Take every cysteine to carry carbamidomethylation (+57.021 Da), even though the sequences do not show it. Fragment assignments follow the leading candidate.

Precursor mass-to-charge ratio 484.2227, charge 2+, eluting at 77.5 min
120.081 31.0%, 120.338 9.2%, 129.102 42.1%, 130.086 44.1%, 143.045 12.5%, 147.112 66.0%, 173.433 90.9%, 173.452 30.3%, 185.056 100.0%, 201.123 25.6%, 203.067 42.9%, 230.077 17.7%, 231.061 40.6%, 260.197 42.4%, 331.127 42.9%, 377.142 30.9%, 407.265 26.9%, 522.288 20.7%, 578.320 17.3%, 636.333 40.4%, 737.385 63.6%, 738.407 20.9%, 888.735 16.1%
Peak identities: 120.081 (imm F), 129.102 (y1-H2O+), 130.086 (y1-NH3+), 147.112 (y1+), 203.067 (a2+), 230.077 (ND internal), 231.061 (b2+), 260.197 (y2+), 331.127 (DTN internal), 407.265 (y3+), 522.288 (y4+), 636.333 (y5+), 737.385 (y6+)
Proposed peptide: DDTNDFLK
Certainty: 0.99
PTMs: none
Monoisotopic mass: 966.4294 Da
Error: +1.5 ppm
Matched intensity: 60%
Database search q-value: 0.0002

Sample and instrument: The sample is from Mus musculus. Sample details: material: testis lysate; treatment: SLX/SLXL1 antibody immunoprecipitation. Enzyme: trypsin. The data were collected using HCD fragmentation.